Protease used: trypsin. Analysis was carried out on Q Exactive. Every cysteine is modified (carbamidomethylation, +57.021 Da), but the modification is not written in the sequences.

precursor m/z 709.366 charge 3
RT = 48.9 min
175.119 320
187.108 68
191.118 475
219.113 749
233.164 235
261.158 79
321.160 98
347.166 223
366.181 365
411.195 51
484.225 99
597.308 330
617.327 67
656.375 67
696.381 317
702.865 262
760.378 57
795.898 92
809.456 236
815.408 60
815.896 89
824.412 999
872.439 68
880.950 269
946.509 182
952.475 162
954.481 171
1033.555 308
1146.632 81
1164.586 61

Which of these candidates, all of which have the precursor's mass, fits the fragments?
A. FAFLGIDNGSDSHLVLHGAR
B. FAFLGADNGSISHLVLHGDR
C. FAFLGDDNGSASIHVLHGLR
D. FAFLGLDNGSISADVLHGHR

B. Matched b and y ion counts: 7 for A, 18 for B, 7 for C and 7 for D.

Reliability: 0.99
Ions assigned: y1 (175.12), y3 (347.17), y4 (484.23), y5 (597.31), y6 (696.38), y7 (809.46), y8 (946.51), y9 (1033.56), y10 (1146.63), y11++ (617.33), y13++ (702.87), y14++ (760.38), y15++ (795.90), y16++ (824.41), y17++ (880.95), y18++ (954.48), b2 (219.11), b3 (366.18), y16-H2O++ (815.41), y16-NH3++ (815.90), y17-NH3++ (872.44), a2 (191.12), int. FL-CO (233.16), int. FL (261.16)